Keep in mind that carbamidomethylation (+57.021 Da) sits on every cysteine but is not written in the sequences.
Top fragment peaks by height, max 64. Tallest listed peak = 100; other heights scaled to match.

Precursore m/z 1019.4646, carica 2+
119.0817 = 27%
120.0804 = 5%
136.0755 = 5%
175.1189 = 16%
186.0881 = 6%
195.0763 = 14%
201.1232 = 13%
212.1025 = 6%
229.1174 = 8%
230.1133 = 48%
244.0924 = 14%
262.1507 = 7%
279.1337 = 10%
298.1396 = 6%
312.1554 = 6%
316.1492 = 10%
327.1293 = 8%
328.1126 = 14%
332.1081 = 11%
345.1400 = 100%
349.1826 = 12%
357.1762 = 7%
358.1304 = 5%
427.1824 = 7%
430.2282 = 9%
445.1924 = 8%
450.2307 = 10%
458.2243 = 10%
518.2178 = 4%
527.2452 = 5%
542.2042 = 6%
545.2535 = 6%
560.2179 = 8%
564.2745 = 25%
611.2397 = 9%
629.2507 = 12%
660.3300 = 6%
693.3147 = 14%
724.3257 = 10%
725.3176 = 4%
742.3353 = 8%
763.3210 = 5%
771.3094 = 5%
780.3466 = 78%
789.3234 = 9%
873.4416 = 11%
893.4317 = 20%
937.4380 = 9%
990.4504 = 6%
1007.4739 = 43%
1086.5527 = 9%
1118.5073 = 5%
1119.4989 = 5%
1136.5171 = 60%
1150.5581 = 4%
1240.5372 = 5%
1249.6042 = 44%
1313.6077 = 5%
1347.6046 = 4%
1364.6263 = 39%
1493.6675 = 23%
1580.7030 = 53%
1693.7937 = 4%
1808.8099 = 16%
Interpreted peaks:
  175.1189 y1
  262.1507 y2
  349.1826 y3
  450.2307 y4
  564.2745 y5
  693.3147 y6
  780.3466 y7
  893.4317 y8
  1007.4739 y9
  1136.5171 y10
  1249.6042 y11
  1364.6263 y12
  1493.6675 y13
  1580.7030 y14
  1693.7937 y15
  1808.8099 y16
  230.1133 b2
  345.1400 b3
  458.2243 b4
  545.2535 b5
  789.3234 b7
  763.3210 y7-NH3
  990.4504 y9-NH3
  1118.5073 y10-H2O
  1119.4989 y10-NH3
  1347.6046 y12-NH3
  212.1025 b2-H2O
  327.1293 b3-H2O
  328.1126 b3-NH3
  527.2452 b5-H2O
  771.3094 b7-H2O
  430.2282 a4
  201.1232 int. LS
  229.1174 int. DL
  244.0924 int. QD
  298.1396 int. DLS-H2O
  316.1492 int. DLS
  332.1081 int. SED
  357.1762 int. QDL
  445.1924 int. DLSE
Hits:
#1 TQDLSEDIENISENTSSR, probability 99%
Formula: C80H132N24O38; Theoretical neutral mass: 2036.9134 Da; Precursor error: +0.6 ppm; Share of listed intensity explained: 80%; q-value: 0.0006; Measured neutral mass: 2036.915 Da; Residues the ladder does not order: T1-Q2

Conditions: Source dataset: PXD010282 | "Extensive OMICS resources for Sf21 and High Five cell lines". Species in the dataset: Spodoptera frugiperda and Trichoplusia ni. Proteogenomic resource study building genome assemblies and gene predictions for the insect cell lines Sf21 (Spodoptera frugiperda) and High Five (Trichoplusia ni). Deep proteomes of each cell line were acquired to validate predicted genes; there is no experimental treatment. Conditions of this sample: strain: Sf21; material: cells; extract: tryptic peptides, high pH reversed-phase prefractionated; method: MaxQuant Andromeda peak list, HCD FTMS. Proteins were proteolysed with trypsin. Note that fragments of known charge are reported as if singly charged.